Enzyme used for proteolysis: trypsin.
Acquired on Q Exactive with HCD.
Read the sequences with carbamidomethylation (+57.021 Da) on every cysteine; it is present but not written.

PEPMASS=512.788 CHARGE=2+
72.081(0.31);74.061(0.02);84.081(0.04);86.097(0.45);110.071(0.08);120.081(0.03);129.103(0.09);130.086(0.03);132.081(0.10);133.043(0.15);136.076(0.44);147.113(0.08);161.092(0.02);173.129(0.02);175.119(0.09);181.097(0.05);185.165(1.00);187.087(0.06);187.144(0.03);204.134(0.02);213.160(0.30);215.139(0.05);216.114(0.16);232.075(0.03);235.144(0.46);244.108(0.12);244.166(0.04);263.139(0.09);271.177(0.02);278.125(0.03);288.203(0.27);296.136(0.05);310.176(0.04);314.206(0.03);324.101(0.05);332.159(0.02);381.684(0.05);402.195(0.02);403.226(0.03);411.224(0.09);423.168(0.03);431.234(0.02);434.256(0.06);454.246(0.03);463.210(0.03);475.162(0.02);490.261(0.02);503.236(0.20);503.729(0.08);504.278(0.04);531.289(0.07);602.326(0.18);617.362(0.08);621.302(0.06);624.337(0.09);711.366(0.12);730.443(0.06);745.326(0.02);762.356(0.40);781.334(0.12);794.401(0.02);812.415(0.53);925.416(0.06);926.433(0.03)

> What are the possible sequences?
VITSGGVTYK
Confidence in the match: almost certain, 99%
Alternatives: none found

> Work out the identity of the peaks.
72.081 immonium V; 74.061 immonium T; 84.081 immonium K-NH3; 86.097 immonium L/I; 129.103 y1-H2O; 130.086 y1-NH3; 136.076 immonium Y; 147.113 y1; 185.165 a2; 187.144 int. IT-CO; 213.160 b2; 215.139 int. IT; 310.176 y2; 314.206 b3; 411.224 y3; 454.246 y9-H2O++; 504.278 precursor-NH3++; 624.337 y6; 711.366 y7; 794.401 y8-H2O; 812.415 y8
Likely co-fragmented peptide: VYCAQDLR, charge 2, m/z 512.75; its peaks: 175.119 y1; 263.139 b2; 288.203 y2; 423.168 b3; 531.289 y4; 602.326 y5; 762.356 y6; 925.416 y7